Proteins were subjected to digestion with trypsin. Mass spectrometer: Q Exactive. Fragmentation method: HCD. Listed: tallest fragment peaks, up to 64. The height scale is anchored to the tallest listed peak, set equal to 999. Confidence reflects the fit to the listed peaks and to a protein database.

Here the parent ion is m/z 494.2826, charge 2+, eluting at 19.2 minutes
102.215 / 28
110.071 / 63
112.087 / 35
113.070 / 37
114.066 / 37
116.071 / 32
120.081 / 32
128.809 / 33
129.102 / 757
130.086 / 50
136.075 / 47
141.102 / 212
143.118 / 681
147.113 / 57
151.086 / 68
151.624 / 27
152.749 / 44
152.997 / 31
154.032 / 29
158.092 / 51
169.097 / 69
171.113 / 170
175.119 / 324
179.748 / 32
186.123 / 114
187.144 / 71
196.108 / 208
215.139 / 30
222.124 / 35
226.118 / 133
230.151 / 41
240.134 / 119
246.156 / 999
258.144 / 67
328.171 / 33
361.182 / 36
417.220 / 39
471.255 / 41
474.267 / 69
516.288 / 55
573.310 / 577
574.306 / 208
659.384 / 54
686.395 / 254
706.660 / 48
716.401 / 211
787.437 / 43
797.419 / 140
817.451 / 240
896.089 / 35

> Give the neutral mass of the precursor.
Taking the proton mass 1.00728 off the m/z and then multiplying by 2 gives 986.551 Da.

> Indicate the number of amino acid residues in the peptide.
9 residues in total.

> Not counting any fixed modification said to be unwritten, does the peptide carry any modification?
Yes. The peptide carries the following: carbamidomethylation on K5.

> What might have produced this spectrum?
  GLTGK(+57.02)LDAR: 0.90

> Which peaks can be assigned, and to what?
y2 (246.16) | a2 (143.12) | y1 (175.12) | y7 (817.45) | y6 (716.40) | b2 (171.11) | LT-CO internal (187.14) | y4 (474.27) | y5 (659.38) | y1-NH3 (158.09) | GK(+57.02)LD internal (471.26) | y3 (361.18) | Imm-R-NH3 (112.09) | LT internal (215.14)

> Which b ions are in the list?
b2.

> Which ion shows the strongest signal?
The ion y2 accounts for m/z 246.156: the last 2 residues (AR), charge 1+.

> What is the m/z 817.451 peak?
Ion y7 is the peak at m/z 817.451: the last 7 residues (TGKLDAR), charge 1+.

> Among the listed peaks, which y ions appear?
y1, y2, y3, y4, y5, y6 and y7.